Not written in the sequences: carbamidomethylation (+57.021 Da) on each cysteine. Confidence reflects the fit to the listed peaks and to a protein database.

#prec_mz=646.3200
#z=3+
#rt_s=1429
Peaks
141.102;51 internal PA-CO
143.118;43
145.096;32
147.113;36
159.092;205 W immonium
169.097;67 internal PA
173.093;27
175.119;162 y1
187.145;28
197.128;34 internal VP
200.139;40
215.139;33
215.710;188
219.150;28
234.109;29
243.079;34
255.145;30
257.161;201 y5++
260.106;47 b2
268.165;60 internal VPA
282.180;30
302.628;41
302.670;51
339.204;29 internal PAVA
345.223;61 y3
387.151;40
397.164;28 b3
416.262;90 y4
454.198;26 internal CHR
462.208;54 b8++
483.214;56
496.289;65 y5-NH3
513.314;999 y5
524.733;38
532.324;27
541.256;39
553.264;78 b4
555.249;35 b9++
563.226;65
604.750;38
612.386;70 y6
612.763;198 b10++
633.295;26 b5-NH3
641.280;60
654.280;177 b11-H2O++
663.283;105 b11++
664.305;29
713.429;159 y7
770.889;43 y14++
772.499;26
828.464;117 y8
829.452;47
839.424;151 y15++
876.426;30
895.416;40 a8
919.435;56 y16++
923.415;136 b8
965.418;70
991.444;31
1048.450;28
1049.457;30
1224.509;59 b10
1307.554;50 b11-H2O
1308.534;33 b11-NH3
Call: VCHRPSGEWDTVPAVAR (confident, 99%)
Elemental formula: C83H129N27O25S
Matched intensity: 74%
Bonds covered: 12 of 16
Source protein: Aconitate hydratase, mitochondrial (EmuJ_000158800, A0A087VZY6)
Location: 630-646
Organism: Echinococcus multilocularis
Measured neutral mass: 1935.938 Da

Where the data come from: Sample organism: Echinococcus multilocularis. Sample conditions: material: metacestode vesicle tissue; method: nanoLC C18, Q Exactive, data-dependent label-free. Digest: trypsin. Fragmentation was done with HCD.